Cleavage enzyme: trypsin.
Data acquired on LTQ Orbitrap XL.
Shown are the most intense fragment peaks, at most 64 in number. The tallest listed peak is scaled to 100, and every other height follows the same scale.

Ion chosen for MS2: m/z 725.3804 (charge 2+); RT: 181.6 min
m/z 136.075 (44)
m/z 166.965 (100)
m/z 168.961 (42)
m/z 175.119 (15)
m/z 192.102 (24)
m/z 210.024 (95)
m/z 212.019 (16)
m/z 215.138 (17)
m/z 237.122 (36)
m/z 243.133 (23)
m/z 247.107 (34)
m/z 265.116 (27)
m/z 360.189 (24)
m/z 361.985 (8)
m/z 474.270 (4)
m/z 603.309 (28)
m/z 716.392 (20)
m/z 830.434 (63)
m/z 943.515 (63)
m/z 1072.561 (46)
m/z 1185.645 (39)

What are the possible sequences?
YTLELNLEEAVR, 99%

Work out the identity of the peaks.
mz,ion
136.075,immonium Y
175.119,y1+
215.138,int TL
237.122,a2+
243.133,int LE
247.107,b2-H2O+
265.116,b2+
360.189,b3-H2O+
474.270,y4+
603.309,y5+
716.392,y6+
830.434,y7+
943.515,y8+
1072.561,y9+
1185.645,y10+

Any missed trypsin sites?
It has none.

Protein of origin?
Chaperone protein DnaJ (dnaJ, Q88DU3), residues 122 to 133.